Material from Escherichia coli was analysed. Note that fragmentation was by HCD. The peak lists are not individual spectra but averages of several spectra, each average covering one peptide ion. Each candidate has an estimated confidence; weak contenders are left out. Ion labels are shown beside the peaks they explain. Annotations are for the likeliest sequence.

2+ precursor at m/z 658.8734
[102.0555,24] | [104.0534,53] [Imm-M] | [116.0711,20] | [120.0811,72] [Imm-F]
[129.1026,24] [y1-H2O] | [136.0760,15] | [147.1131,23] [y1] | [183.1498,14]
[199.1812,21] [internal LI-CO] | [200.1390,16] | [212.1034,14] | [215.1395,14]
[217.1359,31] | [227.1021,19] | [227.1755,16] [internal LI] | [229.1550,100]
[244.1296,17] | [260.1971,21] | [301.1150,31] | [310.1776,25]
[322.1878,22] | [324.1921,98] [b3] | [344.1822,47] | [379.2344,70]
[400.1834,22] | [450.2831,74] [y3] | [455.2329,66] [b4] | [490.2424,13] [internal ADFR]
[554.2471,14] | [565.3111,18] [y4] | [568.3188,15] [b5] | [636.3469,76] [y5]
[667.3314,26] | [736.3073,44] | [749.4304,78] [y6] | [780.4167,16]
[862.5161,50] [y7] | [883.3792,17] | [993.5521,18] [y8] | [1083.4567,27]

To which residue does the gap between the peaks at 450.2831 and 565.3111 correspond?
The gap comes to 115.0280. The residue that fits is aspartate (D), residue mass 115.0269.

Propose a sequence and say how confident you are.
Q[-17.0265]VLMLIADFRK
Assignment confidence: high, 99%

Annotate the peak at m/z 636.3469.
The identity of the m/z 636.3469 peak is y5: the last 5 residues (ADFRK), charge 1+.

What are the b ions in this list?
b3, b4 and b5.

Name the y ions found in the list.
y1, y3, y4, y5, y6, y7 and y8.